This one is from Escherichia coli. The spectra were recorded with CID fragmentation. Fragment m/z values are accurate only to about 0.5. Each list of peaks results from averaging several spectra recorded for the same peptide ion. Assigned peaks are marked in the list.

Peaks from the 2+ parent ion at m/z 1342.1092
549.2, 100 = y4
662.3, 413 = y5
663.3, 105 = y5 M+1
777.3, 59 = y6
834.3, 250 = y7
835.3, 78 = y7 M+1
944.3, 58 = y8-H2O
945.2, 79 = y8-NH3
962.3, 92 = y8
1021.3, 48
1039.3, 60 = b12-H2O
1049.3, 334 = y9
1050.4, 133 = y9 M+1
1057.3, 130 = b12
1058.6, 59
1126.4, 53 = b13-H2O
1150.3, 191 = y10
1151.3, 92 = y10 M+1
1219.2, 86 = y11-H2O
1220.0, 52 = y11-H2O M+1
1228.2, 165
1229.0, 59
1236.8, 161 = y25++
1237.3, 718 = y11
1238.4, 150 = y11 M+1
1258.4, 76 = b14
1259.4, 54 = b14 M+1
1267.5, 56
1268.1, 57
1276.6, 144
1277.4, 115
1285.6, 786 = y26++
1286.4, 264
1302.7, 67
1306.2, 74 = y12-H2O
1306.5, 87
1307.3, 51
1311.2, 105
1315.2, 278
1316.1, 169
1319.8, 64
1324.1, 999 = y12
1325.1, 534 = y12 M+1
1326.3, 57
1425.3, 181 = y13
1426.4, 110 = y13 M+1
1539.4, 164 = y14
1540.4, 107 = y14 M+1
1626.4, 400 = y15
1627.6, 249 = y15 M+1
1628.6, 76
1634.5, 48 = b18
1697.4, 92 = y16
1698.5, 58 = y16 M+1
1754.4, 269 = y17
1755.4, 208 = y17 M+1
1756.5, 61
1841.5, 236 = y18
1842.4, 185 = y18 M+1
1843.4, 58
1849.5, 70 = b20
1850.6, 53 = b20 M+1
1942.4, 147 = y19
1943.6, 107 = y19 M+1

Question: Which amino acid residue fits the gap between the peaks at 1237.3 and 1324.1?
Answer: They sit 86.8 apart, and that matches serine (S) (residue mass 87.0).

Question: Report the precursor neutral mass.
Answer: 2682.204 Da, the result of (m/z minus 1.00728) times 2.

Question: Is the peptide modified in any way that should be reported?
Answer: The answer is no.

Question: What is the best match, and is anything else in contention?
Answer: LPPASSSTTSGASNTSSTSQGDIMDQR (prob. 0.99)